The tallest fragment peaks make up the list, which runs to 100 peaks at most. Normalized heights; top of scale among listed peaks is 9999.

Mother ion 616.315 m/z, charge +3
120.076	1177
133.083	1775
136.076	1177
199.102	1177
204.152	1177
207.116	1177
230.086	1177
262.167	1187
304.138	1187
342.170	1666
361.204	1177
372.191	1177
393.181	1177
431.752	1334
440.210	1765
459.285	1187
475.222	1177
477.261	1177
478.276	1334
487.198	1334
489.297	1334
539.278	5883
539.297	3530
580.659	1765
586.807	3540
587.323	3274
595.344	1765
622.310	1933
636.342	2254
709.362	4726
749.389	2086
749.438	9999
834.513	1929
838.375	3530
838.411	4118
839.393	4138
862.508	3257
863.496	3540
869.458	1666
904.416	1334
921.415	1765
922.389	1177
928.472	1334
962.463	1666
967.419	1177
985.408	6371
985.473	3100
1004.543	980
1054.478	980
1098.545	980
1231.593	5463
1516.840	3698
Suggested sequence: RPEGVPLIM(ox)ESFNWR
Assignment confidence: confident, 99%
Alternatives: -
Mods: oxidation on M9 | Elemental formula: C83H127N23O23S | Observed mass: 1845.923 Da
Annotated peaks:
y(2)	361.20
b(8)^2	431.75
b(5)	539.30
y(4)	622.31
b(6)	636.34
b(7)	749.44
a(8)	834.51
y(6)	838.38
b(8)	862.51
y(7)-CH4SO	921.42
y(7)-H2O	967.42
y(7)	985.41

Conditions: Sample organism: Opisthorchis viverrini. Enzymatic digestion was performed using trypsin. The measurements were made on TripleTOF 6600.